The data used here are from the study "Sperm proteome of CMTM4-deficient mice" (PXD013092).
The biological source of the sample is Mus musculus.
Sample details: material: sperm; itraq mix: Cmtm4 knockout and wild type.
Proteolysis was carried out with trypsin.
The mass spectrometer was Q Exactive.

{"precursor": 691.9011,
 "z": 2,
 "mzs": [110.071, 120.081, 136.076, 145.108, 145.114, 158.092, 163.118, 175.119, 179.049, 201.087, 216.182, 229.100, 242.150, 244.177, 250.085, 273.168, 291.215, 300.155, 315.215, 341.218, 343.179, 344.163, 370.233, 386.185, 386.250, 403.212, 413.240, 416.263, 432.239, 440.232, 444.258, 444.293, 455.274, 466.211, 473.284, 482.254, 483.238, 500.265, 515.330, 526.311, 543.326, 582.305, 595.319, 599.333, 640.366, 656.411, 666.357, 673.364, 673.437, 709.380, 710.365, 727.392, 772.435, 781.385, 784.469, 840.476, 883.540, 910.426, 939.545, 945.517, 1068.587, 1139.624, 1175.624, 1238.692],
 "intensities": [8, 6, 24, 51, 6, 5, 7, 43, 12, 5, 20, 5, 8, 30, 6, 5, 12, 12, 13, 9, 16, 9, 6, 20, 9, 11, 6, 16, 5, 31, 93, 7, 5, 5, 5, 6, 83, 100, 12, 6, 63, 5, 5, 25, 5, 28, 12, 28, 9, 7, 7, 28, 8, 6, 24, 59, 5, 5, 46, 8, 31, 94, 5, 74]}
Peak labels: 175.119 = y(1) +R; 403.212 = y(3) +PM; 500.265 = y(4) +P; 599.333 = y(5) +V; 727.392 = y(6) +Q; 840.476 = y(7) +L; 939.545 = y(8) +V; 1068.587 = y(9) +E; 1139.624 = y(10) +A; 244.177 = b(1) +[iTRAQ4plex]-V; 315.215 = b(2) +A; 444.258 = b(3) +E; 543.326 = b(4) +V; 656.411 = b(5) +L; 784.469 = b(6) +Q; 883.540 = b(7) +V; 158.092 = y(1)-NH3; 386.185 = y(3)-NH3; 482.254 = y(4)-H2O; 483.238 = y(4)-NH3; 582.305 = y(5)-NH3; 710.365 = y(6)-NH3; 216.182 = a(1); 416.263 = a(3); 515.330 = a(4); 201.087 = internal-AE; 229.100 = internal-PM; 242.150 = internal-LQ; 300.155 = internal-AEV; 341.218 = internal-VLQ; 413.240 = internal-AEVL; 145.108 = intact tag
Peptide call: [iTRAQ4plex]-VAEVLQVPPMR [0.99]
Modifications: an iTRAQ 4-plex tag on the N-terminus | Elemental formula: C59[13C]3H107N16[15N]O16S | Theoretical neutral mass: 1381.7873 Da | Precursor mass error: +0.2 ppm | Matched intensity: 73% | Bonds covered: 9 of 10 | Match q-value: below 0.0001 | Protein: NADH dehydrogenase [ubiquinone] flavoprotein 2, mitochondrial (Ndufv2, Q9D6J6) | Residues: 100-110 | Precursor neutral mass: 1381.788 Da | Order not shown by the fragments: P9-M10